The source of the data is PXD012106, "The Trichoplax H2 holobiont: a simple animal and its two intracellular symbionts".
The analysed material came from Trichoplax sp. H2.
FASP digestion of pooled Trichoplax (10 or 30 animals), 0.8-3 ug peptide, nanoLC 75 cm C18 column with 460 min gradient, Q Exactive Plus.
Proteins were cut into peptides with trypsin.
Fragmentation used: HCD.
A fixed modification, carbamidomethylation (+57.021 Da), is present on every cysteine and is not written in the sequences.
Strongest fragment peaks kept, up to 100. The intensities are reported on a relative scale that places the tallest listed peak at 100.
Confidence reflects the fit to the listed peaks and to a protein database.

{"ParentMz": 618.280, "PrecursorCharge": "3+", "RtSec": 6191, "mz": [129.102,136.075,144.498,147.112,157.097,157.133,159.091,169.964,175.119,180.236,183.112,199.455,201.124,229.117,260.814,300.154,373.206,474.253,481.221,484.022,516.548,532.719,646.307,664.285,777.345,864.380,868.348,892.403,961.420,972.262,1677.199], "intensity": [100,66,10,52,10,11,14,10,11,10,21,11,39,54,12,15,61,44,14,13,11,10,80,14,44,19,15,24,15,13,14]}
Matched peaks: 147.11 (y1), 373.21 (y3), 474.25 (y4), 646.31 (y6), 777.35 (y7), 864.38 (y8), 961.42 (y9), 481.22 (y9++), 229.12 (b2), 300.15 (b3), 892.40 (b8), 129.10 (y1-H2O), 201.12 (a2), 136.08 (imm. Y)
Call: LDAYKADDPSMGDTPEK [confident, 99%]
Modifications: none | Formula: C78H121N19O31S | Matched intensity: 75% | From protein: Syntaxin-binding protein 1 (TRIADDRAFT_20443, B3RPC7) | Residues: 199-215 | Observed mass: 1851.818 Da | Residues the ladder does not order: L1-D2, Y4-D8, G12-D13, P15-E16